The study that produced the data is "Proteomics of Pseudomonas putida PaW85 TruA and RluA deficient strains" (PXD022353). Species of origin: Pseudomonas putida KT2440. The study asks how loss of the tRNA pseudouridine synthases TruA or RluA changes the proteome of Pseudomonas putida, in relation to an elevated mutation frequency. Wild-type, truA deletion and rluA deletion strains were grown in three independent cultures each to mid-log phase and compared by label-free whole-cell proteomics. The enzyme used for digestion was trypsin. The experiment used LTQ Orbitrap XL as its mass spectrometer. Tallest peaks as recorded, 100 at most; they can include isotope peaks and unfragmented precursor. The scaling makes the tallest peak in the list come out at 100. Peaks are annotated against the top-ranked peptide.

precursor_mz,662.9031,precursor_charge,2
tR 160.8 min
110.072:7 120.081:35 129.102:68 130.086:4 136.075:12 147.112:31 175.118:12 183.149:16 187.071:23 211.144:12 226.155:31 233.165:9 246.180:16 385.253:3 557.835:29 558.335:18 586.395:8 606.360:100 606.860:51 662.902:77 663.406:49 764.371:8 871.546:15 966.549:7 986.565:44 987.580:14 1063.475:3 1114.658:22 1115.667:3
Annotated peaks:
147.112: y(1)
246.180: y(2)
586.395: y(5)
871.546: y(7)
986.565: y(8)
1114.658: y(9)
557.835: y(9)(2+)
606.360: y(10)(2+)
211.144: b(2)
966.549: b(8)
129.102: y(1)-18
130.086: y(1)-17
183.149: a(2)
662.902: p(2+)
226.155: internal PK
558.335: y(9)(2+) 13C
606.860: y(10)(2+) 13C
663.406: p(2+) 13C
1115.667: y(9) 13C
Best candidate: LPKDWVVQIVK [99%]
Mods: none | Molecular formula: C64H105N15O15 | Calculated mass: 1323.7915 Da | Intensity explained: 83% | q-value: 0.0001 | Source protein: Amino-acid ABC transporter-binding protein YhdW (yhdW, Q88NB5) | Position in protein: 291-301 | Species: Pseudomonas putida | Precursor neutral mass: 1323.792 Da | Order not fixed by the main ion series: W5-V6, V7-Q8